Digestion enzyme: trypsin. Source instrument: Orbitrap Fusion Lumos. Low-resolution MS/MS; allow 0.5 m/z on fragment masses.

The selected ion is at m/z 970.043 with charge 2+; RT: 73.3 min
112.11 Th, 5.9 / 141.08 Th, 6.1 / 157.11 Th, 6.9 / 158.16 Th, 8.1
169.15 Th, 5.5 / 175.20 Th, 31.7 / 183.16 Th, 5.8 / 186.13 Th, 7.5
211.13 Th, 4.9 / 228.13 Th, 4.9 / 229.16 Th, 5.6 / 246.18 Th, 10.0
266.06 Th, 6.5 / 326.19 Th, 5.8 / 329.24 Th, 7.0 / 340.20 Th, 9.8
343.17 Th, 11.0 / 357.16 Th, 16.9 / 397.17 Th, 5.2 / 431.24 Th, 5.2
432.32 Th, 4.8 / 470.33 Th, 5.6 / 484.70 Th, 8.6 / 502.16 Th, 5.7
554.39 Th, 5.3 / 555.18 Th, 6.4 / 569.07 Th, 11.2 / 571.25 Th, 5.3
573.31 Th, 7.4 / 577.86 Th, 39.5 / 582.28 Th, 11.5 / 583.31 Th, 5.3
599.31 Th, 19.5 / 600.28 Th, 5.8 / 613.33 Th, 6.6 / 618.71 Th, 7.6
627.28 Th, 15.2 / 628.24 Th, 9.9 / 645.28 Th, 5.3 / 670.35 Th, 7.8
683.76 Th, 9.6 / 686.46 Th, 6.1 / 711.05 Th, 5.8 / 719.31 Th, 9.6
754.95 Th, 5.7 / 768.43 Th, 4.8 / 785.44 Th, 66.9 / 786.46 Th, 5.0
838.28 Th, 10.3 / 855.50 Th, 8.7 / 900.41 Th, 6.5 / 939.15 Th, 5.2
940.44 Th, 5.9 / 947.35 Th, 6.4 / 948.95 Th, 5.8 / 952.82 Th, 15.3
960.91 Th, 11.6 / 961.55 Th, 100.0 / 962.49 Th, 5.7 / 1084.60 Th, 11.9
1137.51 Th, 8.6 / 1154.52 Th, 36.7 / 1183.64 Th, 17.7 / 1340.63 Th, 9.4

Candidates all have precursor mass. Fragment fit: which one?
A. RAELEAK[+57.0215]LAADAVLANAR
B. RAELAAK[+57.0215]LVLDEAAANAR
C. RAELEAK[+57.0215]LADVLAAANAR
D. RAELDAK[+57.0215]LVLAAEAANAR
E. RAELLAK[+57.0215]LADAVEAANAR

RAELEAK[+57.0215]LADVLAAANAR, candidate C. Per candidate, the matched b and y ions number 14 for A, 11 for B, 22 for C, 9 for D and 11 for E.

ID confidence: 0.90
Ion assignments:
y1-H2O	157.11
y1-NH3	158.16
y1	175.20
b2-NH3	211.13
y2-NH3	229.16
y2	246.18
a3	329.24
b3-NH3	340.20
y3-NH3	343.17
b3	357.16
y4	431.24
b4	470.33
y5	502.16
a5	571.25
y6	573.31
b10++	577.86
b5-NH3	582.28
b5-NH3 M+1	583.31
b5	599.31
b5 M+1	600.28
b6	670.35
y7	686.46
b13++	719.31
b14++	754.95
y8-NH3	768.43
y8	785.44
y8 M+1	786.46
b7	855.50
y9	900.41
p-H2O++	960.91
y11	1084.60
b10-NH3	1137.51
b10	1154.52
y13	1340.63